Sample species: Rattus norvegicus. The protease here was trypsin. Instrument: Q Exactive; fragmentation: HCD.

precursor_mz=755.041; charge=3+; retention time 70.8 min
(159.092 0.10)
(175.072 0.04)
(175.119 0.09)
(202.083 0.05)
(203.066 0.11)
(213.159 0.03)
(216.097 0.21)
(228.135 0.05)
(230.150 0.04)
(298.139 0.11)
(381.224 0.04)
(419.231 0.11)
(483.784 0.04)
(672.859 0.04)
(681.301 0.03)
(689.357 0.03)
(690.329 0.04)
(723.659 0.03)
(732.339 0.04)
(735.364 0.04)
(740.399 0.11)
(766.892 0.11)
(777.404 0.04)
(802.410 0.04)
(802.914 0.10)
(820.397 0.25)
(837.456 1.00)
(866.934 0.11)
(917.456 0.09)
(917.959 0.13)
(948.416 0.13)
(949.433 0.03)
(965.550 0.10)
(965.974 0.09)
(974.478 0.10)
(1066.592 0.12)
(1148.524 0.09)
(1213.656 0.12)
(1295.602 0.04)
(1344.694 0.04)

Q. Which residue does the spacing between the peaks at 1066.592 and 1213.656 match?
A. The gap comes to 147.064. The residue that fits is phenylalanine (F), residue mass 147.068.

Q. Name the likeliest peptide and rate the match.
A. DSLNTEASTMFTKPPQSGPVR - secure

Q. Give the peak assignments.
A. 175.072 a2, 175.119 y1, 203.066 b2, 216.097 int NT, 228.135 int LN, 230.150 int TK, 298.139 b3-H2O, 419.231 y8++, 672.859 y12++, 740.399 y7, 766.892 y14++, 802.410 y15++, 837.456 y8, 866.934 y16++, 917.456 y17++, 917.959 y17++ iso1, 965.550 y9, 965.974 y18-NH3++, 974.478 y18++, 1066.592 y10, 1213.656 y11, 1344.694 y12

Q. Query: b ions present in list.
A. b2.

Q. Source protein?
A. Marker of proliferation Ki-67 (Mki67, D4A0Y6), residues 2074 to 2094.

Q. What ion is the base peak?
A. That's y8 at m/z 837.456, in other words the last 8 residues (PPQSGPVR), charge 1+.

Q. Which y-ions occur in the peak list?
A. y1, y7, y8, y9, y10, y11, y12, y14, y15, y16, y17 and y18.